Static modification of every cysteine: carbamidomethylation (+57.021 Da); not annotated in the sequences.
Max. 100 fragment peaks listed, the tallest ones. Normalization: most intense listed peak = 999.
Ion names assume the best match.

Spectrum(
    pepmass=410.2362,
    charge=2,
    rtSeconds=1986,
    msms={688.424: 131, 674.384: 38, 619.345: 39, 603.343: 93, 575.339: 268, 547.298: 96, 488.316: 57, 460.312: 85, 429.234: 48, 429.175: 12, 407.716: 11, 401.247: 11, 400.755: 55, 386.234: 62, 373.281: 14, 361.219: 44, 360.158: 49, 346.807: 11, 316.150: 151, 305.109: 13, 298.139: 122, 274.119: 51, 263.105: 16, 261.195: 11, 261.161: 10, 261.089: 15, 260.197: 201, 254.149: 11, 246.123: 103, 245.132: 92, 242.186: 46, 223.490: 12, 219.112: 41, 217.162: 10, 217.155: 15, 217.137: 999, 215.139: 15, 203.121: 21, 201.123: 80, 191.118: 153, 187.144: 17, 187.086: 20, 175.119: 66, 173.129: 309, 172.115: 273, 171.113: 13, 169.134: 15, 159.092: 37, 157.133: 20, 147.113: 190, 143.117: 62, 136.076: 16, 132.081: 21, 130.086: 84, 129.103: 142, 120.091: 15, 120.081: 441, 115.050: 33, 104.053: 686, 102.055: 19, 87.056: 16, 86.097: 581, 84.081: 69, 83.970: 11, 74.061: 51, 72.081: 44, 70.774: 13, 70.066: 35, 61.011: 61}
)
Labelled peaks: y1 = 147.113, y2 = 260.197, y3 = 373.281, y4 = 460.312, y5 = 575.339, y6 = 688.424, b2 = 245.132, b3 = 360.158, y1-H2O = 129.103, y1-NH3 = 130.086, y2-H2O = 242.186, b4-H2O = 429.175, a2 = 217.137, internal SI-CO = 173.129, internal SI = 201.123, internal IDS-H2O = 298.139, internal IDS = 316.150, internal IDSI = 429.234, K-NH3 immonium = 84.081, L/I immonium = 86.097, M immonium = 104.053
Best hit: MIDSILK
Posterior probability: 99%
Modified residues: none
Molecular formula: C36H66N8O11S
Mass error: +0.8 ppm
Matched intensity: 65%
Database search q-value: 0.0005
Organism: Psylliodes chrysocephalus
Observed mass: 818.458 Da

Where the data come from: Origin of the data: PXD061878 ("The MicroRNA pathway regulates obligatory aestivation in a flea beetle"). The sample derives from Psylliodes chrysocephalus. Experimental condition: material: whole body, adult females (pool of 4). Digestion was done with trypsin. Which instrument and fragmentation? Q Exactive and HCD.